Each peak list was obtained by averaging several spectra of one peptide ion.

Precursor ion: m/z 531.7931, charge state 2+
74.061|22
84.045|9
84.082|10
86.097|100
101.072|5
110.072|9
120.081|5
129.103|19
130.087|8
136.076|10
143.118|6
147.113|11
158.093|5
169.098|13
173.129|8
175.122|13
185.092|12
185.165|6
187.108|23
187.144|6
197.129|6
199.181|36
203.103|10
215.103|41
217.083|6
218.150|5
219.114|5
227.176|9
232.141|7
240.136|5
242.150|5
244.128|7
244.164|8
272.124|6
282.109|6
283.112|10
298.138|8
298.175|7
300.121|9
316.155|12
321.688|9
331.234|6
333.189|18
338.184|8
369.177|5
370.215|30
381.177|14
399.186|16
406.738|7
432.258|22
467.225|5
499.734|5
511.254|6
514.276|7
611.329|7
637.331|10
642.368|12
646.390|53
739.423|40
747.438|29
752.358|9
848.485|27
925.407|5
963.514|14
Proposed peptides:
1. VDTTITVTGR (firm, 99%)
Elemental formula: C44H79N13O17
Calculated monoisotopic mass: 1061.5717 Da
Backbone bonds with an ion: 8 of 9
Order not shown by the fragments: I5-T6
Peak identities: 74.061 -> Imm-T; 86.097 -> Imm-L/I; 158.093 -> y1-17; 175.122 -> y1; 185.092 -> internal TT-18; 187.108 -> a2; 203.103 -> internal TT; 215.103 -> b2; 217.083 -> internal DT; 232.141 -> y2; 298.138 -> b3-18; 316.155 -> b3; 333.189 -> y3; 399.186 -> b4-18; 432.258 -> y4; 646.390 -> y6; 747.438 -> y7; 848.485 -> y8; 963.514 -> y9

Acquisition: This sample is of Escherichia coli origin. Precursor fragmentation: HCD.